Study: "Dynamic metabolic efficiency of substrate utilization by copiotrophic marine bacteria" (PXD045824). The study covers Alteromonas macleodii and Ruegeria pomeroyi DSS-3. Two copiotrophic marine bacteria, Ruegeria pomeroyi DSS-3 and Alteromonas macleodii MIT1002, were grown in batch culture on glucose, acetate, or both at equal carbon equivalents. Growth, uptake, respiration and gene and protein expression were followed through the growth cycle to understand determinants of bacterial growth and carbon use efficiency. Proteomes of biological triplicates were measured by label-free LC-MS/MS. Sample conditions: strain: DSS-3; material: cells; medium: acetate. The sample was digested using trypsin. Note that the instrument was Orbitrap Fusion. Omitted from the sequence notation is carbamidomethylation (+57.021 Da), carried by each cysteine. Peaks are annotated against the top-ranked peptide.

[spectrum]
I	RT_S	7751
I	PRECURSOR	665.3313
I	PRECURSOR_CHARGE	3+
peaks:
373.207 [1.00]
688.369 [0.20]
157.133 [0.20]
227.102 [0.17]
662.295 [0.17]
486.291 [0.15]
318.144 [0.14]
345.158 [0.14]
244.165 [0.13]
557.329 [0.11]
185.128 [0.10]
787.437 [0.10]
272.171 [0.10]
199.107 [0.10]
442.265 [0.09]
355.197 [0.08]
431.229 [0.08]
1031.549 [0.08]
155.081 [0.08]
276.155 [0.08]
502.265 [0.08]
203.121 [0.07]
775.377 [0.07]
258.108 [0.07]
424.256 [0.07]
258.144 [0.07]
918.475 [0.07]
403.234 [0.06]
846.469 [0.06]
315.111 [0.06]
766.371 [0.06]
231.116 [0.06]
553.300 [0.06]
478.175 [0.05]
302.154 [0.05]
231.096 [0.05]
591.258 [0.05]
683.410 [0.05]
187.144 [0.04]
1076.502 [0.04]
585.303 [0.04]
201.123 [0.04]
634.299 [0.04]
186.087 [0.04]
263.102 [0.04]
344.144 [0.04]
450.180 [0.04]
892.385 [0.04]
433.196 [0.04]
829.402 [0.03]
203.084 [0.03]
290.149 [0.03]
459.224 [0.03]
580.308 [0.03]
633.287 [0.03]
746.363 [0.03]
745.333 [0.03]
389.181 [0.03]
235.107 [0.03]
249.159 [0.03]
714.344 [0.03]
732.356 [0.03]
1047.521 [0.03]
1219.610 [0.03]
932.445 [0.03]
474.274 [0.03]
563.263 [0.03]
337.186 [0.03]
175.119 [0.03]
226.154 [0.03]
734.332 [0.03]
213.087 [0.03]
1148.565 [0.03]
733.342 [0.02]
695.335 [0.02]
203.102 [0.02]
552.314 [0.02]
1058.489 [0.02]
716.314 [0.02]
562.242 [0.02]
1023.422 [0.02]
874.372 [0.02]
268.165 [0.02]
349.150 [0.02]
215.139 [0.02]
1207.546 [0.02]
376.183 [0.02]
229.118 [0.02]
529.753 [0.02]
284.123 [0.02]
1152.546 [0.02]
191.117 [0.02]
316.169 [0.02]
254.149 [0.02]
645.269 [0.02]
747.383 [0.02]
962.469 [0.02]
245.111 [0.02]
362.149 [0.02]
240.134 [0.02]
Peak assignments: y2+ at 276.155, y3+ at 373.207, y4+ at 486.291, y5+ at 557.329, y6+ at 688.369, y7+ at 787.437, y8+ at 918.475, y9+ at 1047.521, y10+ at 1148.565, y11+ at 1219.610, b2+ at 185.128, b3+ at 345.158, b6+ at 662.295, b7+ at 775.377, b10+ at 1076.502, b11+ at 1207.546, y2-H2O+ at 258.144, y3-H2O+ at 355.197, b10-H2O+ at 1058.489, a2+ at 157.133, a6+ at 634.299, a7+ at 747.383, int. PG at 155.081, int. PE-CO at 199.107, int. MA at 203.084, int. TE-CO at 203.102, int. MV-CO at 203.121, int. TE-H2O at 213.087, int. PE at 227.102, int. TE at 231.096, int. MV at 231.116, int. VMA at 302.154, int. CPG at 315.111, int. MAI at 316.169, int. PGY at 318.144, int. PGYI at 431.229, int. MVMA at 433.196, int. CPGY at 478.175, int. PGYIA at 502.265
Rank 1: AICPGYIATEMVMAIPEK
Confidence: 0.99
Modified residues: only the fixed ones
Calculated mass: 1992.9723 Da
Precursor error: -0.1 ppm
Explained intensity: 64%
Taxon: Ruegeria pomeroyi